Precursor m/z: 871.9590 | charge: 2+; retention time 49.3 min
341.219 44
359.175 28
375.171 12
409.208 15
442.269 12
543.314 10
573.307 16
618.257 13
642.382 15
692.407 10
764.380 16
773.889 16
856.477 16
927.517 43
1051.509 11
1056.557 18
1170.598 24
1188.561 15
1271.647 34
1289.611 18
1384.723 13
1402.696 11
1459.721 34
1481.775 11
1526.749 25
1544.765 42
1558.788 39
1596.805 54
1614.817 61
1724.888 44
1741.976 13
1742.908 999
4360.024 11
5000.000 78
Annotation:
m/z 341.219: b4
m/z 409.208: y3
m/z 692.407: b7
m/z 1051.509: y8
m/z 1188.561: y9
m/z 1289.611: y10
m/z 1402.696: y11
m/z 1459.721: y12
m/z 1481.775: b13
m/z 1558.788: y13
m/z 1596.805: b14
m/z 1742.908: precursor
ID: ALVGLTHELREDFDK (fairly high)
PTMs: none
Chemical formula: C77H123N21O25
Error: +2.0 ppm
Matched intensity: 69%
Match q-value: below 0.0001
Residues whose order the peaks leave open: A1-L2, E8-D12

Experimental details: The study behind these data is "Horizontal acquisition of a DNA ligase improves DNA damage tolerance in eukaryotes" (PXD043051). Sample organism: Adineta vaga. Enzymatic digestion was performed using trypsin. Source instrument: timsTOF Pro.